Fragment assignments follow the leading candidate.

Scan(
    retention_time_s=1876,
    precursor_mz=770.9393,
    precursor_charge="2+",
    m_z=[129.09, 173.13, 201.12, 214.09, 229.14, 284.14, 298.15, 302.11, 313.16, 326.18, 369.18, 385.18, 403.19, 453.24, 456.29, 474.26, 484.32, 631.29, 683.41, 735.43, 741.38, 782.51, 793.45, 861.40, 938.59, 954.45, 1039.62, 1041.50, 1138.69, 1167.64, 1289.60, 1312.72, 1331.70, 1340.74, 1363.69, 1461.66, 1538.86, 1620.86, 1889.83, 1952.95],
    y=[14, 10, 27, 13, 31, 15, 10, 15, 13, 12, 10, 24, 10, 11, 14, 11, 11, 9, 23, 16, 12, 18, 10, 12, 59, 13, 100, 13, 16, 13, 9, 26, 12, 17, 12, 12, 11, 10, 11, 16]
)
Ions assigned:
  201.12 b2
  385.18 b4-H2O
  403.19 b4
  456.29 y4
  683.41 y6
  741.38 b8-H2O
  938.59 y9
  1039.62 y10
  1138.69 y11
  1312.72 b13
  1340.74 y13
Suggested sequence: SIDSVTGVVNIARPL [90%]
Chemical formula: C67H117N19O22 | Theoretical neutral mass: 1539.8621 Da | Intensity explained: 47% | Backbone bonds with an ion: 7 of 14 | From protein: Protocadherin Fat 1 (FAT1, Q14517) | Neutral mass: 1539.864 Da | Order not fixed by the main ion series: S1-I2, D3-S4, G7-V9, N10-I11, A12-R13, P14-L15

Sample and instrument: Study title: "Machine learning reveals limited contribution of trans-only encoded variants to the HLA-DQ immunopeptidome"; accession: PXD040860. Material from Homo sapiens was analysed. Recorded for this sample: run type: fraction series; strain: IHW09052; material: HLA-homozygous B lymphoblastoid cells; medium: RPMI with 15% fetal bovine serum and sodium pyruvate; extract: HLA-DQ-bound peptides (SPVL3 antibody affinity eluate); fraction: RP-HPLC fraction 23. Note that the peptides were measured with no protease digestion. Data acquired on TripleTOF 5600.